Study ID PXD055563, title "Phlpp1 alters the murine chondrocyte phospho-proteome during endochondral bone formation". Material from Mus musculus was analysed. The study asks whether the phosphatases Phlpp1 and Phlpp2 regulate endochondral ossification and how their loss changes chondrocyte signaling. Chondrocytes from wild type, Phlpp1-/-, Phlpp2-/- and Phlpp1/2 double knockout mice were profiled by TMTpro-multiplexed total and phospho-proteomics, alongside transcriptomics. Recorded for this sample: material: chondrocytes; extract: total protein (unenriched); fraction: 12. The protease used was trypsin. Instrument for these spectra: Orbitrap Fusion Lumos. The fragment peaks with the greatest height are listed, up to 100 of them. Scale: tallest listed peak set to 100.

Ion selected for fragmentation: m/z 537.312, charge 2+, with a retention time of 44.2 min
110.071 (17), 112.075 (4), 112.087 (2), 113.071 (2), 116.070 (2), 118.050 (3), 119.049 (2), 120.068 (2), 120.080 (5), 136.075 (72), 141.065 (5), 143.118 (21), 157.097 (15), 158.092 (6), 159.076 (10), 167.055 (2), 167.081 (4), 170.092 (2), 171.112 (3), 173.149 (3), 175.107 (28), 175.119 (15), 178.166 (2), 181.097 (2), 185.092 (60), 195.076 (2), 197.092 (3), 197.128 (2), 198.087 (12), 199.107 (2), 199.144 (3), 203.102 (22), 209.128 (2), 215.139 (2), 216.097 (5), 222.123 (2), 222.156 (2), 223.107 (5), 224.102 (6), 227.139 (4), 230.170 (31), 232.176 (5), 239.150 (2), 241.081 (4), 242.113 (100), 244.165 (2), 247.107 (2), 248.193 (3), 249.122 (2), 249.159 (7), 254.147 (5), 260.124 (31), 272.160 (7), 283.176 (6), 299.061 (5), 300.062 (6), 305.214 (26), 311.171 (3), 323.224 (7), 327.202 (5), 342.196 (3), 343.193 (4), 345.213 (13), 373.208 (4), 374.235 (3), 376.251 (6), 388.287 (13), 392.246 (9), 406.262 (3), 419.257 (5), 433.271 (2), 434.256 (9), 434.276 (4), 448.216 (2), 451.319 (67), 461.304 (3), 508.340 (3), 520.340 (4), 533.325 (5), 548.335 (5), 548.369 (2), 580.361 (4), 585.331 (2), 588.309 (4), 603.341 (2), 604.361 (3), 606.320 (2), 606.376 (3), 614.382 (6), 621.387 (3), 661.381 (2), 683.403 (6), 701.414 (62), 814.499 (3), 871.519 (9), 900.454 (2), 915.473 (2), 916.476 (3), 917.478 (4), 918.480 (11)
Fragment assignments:
- 136.08: immonium Y
- 141.07: TG-H2O internal
- 143.12: GL-CO internal
- 159.08: TG internal
- 171.11: GL internal
- 175.11: a2
- 185.09: b2-H2O
- 203.10: b2
- 242.11: b3-H2O
- 254.15: TGL-H2O internal
- 260.12: b3
- 272.16: TGL internal
- 305.21: whole tag
- 345.21: a4
- 373.21: b4
- 451.32: y1
- 520.34: y2-H2O
- 683.40: y3-H2O
- 701.41: y3
- 814.50: y4
- 871.52: y5
ID: TTGLYSK(+304.21)
Chance of being right: 75%